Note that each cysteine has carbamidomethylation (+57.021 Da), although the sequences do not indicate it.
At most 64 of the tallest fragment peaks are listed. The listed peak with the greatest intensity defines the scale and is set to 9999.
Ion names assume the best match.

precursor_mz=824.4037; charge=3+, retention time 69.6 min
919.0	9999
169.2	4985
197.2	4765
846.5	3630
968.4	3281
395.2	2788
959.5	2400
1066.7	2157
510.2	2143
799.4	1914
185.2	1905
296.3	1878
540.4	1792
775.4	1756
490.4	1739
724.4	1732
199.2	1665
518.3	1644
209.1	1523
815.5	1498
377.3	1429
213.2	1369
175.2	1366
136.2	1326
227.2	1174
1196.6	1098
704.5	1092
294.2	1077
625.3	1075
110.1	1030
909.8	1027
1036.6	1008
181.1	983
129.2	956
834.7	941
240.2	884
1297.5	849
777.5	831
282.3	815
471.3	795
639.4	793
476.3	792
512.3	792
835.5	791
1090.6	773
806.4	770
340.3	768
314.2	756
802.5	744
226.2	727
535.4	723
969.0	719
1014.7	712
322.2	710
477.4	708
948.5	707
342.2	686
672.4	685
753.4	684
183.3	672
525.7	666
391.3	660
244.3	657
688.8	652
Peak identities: y1 +R = 175.2, y3 +YG = 395.2, y4 +D = 510.2, y5 +D = 625.3, y6 +V = 724.4, y9^2 +GVV = 490.4, y10 +G = 1036.6, y11 +C = 1196.6, y12 +T = 1297.5, y14^2 +HY = 799.4, y17^2 +PAA = 919.0, y18^2 +V = 968.4, y20^2 +PV = 1066.7, b2 +EP = 227.2, b3 +I = 340.3, y3-18 = 377.3, y7-17 = 806.4, y18-18^2 = 959.5, b2-18 = 209.1, b3-18 = 322.2, b5-18 = 518.3, a2 = 199.2, a7 = 704.5, a9 = 846.5, immonium H = 110.1, immonium Y = 136.2
Peptide call: EPIPVVPAAHYTCGGVVVDDYGR
Chance of being right: 0.99
Chemical formula: C110H167N29O34S
Monoisotopic mass: 2470.1951 Da
Matched intensity: 54%
Backbone bonds with an ion: 14 of 22
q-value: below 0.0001
Stretches of unproven order: E1-P2, P4-V5, P7-A9, H10-Y11, G15-V17, Y21-G22

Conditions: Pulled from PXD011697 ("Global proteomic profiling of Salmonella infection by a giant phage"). Experimental condition: organism: Salmonella enterica serovar Typhimurium; material: cells; medium: M9CA medium with glucose. Protein cleavage by trypsin. Analysis was carried out on Orbitrap Fusion Lumos. Fragments were measured at unit resolution, so match them within 0.5 m/z.